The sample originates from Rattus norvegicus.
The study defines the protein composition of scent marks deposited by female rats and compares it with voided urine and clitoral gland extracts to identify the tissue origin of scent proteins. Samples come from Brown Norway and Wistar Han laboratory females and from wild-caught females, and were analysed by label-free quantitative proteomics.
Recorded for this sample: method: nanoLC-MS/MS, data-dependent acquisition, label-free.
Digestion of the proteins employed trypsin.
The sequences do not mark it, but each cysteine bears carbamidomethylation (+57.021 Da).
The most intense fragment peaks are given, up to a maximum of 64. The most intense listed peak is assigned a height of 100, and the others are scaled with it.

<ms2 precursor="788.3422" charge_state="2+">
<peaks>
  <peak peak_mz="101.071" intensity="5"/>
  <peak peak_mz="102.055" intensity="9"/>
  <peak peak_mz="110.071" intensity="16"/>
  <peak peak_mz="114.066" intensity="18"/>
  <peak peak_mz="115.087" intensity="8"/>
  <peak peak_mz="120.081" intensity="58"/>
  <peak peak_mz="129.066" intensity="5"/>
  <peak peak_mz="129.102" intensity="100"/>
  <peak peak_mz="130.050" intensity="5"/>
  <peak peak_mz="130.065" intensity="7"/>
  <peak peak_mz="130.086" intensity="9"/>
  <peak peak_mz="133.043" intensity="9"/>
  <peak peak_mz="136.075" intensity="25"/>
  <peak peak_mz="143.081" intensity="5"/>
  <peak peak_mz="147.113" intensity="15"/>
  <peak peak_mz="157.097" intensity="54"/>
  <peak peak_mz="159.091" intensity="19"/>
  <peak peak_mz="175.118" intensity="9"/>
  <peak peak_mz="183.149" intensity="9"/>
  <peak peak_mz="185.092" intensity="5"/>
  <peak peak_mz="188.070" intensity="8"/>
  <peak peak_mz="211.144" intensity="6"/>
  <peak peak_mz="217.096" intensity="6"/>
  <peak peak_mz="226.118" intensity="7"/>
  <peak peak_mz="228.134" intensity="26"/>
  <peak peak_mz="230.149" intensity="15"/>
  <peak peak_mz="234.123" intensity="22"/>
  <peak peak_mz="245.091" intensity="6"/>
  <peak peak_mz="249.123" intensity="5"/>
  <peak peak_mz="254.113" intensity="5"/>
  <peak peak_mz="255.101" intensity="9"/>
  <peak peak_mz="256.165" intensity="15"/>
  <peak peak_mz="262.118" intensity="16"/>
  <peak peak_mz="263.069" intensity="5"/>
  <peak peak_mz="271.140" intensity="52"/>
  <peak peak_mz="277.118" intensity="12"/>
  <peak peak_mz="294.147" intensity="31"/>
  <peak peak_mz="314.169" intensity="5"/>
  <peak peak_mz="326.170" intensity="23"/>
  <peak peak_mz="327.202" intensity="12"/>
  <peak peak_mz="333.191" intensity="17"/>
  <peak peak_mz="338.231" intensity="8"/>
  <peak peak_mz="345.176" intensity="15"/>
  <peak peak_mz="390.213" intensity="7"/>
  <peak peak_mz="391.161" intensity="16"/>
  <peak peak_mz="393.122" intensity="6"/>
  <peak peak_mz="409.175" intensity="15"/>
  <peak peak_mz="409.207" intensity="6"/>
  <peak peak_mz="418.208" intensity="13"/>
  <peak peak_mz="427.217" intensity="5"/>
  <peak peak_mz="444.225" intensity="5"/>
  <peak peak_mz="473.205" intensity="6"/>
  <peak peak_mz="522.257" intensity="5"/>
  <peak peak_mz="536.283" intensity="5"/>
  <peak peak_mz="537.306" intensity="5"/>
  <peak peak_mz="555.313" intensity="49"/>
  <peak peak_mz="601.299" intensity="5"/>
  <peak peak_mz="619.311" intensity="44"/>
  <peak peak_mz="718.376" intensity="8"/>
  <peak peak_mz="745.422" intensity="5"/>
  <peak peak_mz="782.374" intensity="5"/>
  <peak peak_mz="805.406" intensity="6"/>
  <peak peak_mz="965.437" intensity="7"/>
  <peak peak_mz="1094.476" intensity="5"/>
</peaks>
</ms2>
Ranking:
1. (+43.01)-INFECSYPLDM(+15.99)K (good)
Elemental formula: C68H102N16O23S2; Calculated mass: 1574.6745 Da; Explained intensity: 72%; Cleavages seen: 9 of 11; Species: Rattus norvegicus; Precursor neutral mass: 1574.670 Da; Residues whose order the peaks leave open: E4-S6
Fragment assignments: 147.113 (y1), 294.147 (y2), 409.175 (y3), 522.257 (y4), 619.311 (y5), 782.374 (y6), 157.097 (b1), 271.140 (b2), 418.208 (b3), 130.086 (y1-NH3), 230.149 (y2-CH4SO), 277.118 (y2-NH3), 345.176 (y3-CH4SO), 391.161 (y3-H2O), 555.313 (y5-CH4SO), 601.299 (y5-H2O), 718.376 (y6-CH4SO), 805.406 (y7-CH4SO), 965.437 (y8-CH4SO), 1094.476 (y9-CH4SO), 254.113 (b2-NH3), 129.102 (a1), 390.213 (a3), 183.149 (int. PL-CO), 211.144 (int. PL), 234.123 (int. NF-CO), 262.118 (int. NF), 263.069 (int. DM(+15.99)), 326.170 (int. PLD), 473.205 (int. PLDM(+15.99)), 102.055 (imm. E), 120.081 (imm. F), 133.043 (imm. C(cam)), 136.075 (imm. Y)